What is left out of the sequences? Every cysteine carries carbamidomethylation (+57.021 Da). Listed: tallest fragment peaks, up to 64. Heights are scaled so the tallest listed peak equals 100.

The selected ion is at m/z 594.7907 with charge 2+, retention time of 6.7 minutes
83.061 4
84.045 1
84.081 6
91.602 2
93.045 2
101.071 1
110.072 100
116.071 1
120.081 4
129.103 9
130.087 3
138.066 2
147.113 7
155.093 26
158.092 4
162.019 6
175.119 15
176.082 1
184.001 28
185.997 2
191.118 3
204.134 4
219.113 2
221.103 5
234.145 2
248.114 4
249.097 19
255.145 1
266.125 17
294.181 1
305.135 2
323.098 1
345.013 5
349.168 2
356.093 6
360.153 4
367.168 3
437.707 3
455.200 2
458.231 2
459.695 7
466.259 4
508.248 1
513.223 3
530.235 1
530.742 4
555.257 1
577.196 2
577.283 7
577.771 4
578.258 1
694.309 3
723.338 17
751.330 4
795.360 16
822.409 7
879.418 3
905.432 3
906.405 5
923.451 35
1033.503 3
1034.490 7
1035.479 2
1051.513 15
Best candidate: HQNGIFSNGSK
ID confidence: very high, 98%
Mods: none | Molecular formula: C50H77N17O17 | Precursor mass error: -1.3 ppm | Explained intensity: 52% | Observed mass: 1187.567 Da
Fragment assignments: 147.113 y1+, 234.145 y2+, 923.451 y9+, 1051.513 y10+, 266.125 b2+, 349.168 b6++, 129.103 y1-H2O+, 130.087 y1-NH3+, 905.432 y9-H2O+, 1033.503 y10-H2O+, 1034.490 y10-NH3+, 248.114 b2-H2O+, 249.097 b2-NH3+, 513.223 b10-NH3++, 84.045 imm Q-NH3, 84.081 imm K-NH3, 101.071 imm Q, 110.072 imm H, 120.081 imm F

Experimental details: Material from Homo sapiens was analysed. The sample: material: skin, hip; extract: cellular fraction (NaCl/CHAPS). The sample was digested using trypsin. Measured on LTQ Orbitrap Velos.